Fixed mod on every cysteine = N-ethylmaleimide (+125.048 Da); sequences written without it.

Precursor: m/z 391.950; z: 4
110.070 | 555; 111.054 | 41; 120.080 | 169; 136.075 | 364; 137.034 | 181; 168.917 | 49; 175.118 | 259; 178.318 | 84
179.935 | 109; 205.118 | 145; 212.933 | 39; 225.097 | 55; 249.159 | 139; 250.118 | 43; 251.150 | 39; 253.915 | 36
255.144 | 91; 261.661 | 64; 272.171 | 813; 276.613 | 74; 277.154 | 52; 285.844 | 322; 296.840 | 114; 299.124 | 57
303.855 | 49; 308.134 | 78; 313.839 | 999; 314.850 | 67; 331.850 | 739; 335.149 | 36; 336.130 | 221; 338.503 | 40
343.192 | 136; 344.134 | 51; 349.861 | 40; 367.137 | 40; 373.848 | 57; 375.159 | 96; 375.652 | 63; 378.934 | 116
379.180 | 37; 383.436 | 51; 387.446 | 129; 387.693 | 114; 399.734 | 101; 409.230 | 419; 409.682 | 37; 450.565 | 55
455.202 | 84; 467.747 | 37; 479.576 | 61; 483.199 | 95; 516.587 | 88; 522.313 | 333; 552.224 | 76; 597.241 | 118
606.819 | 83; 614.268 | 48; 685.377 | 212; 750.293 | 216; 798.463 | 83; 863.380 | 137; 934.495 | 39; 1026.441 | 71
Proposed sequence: QSHFNH[Oxidation]LYLHPR, 90%
Molecular formula: C71H101N23O18; Intensity explained: 60%; Bond coverage: 10 of 11; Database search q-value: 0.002; Residues whose order the peaks leave open: F4-N5
Assigned peaks: 175.118 y1, 272.171 y2, 409.230 y3, 205.118 y3++, 522.313 y4, 261.661 y4++, 685.377 y5, 343.192 y5++, 798.463 y6, 399.734 y6++, 606.819 y9++, 450.565 y10+++, 479.576 y11+++, 614.268 b5, 255.144 y2-NH3, 934.495 y7-NH3, 467.747 y7-NH3++, 335.149 b3-H2O, 336.130 b3-NH3, 483.199 b4-NH3, 597.241 b5-NH3, 299.124 b5-NH3++, 750.293 b6-NH3, 375.159 b6-H2O++, 375.652 b6-NH3++, 863.380 b7-NH3, 1026.441 b8-NH3, 387.446 prec-H2O++++, 387.693 prec-NH3++++, 225.097 internal-SH, 249.159 internal-LY-CO, 251.150 internal-LH, 277.154 internal-LY, 110.070 H immonium, 120.080 F immonium, 136.075 Y immonium

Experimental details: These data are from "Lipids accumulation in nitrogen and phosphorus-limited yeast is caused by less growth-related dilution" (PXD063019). Organisms in this study: Yarrowia lipolytica and Rhodotorula toruloides. Sample conditions: strain: IFO0880; material: cells; method: label-free data-dependent acquisition, Orbitrap Fusion Lumos. The sample was digested using trypsin. Method used for fragmentation: HCD.